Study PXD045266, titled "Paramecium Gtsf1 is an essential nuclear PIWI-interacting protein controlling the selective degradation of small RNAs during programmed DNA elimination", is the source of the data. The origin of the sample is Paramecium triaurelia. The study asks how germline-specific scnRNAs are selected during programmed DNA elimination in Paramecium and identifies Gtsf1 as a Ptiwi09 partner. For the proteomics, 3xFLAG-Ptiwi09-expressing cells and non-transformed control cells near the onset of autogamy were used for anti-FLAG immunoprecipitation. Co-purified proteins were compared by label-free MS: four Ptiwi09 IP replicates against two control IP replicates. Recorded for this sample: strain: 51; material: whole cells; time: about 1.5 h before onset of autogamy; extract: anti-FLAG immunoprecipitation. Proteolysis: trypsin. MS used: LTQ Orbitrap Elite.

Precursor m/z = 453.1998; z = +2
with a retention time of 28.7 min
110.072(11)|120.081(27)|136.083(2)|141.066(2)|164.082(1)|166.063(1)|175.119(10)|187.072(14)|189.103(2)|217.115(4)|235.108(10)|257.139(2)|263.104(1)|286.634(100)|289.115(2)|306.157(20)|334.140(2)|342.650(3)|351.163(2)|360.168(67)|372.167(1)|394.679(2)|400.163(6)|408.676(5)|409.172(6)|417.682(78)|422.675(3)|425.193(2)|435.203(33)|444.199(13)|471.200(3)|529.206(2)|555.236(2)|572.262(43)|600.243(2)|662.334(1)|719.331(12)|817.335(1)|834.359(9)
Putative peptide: AN[Deamidated]FHEMR (99%)
PTMs: deamidation on N2
Theoretical neutral mass: 904.3861 Da
Matched intensity: 94%
Backbone bonds with an ion: 6 of 6
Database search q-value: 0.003
Stretches of unproven order: none
Ion assignments:
175.119	y1
306.157	y2
435.203	y3
572.262	y4
286.634	y4++
719.331	y5
360.168	y5++
834.359	y6
417.682	y6++
187.072	b2
334.140	b3
471.200	b4
600.243	b5
555.236	y4-NH3
351.163	y5-H2O++
817.335	y6-NH3
408.676	y6-H2O++
409.172	y6-NH3++
444.199	precursor-H2O++
235.108	internal N[Deamidated]F-CO
263.104	internal N[Deamidated]F
400.163	internal N[Deamidated]FH
529.206	internal N[Deamidated]FHE
110.072	immonium H
120.081	immonium F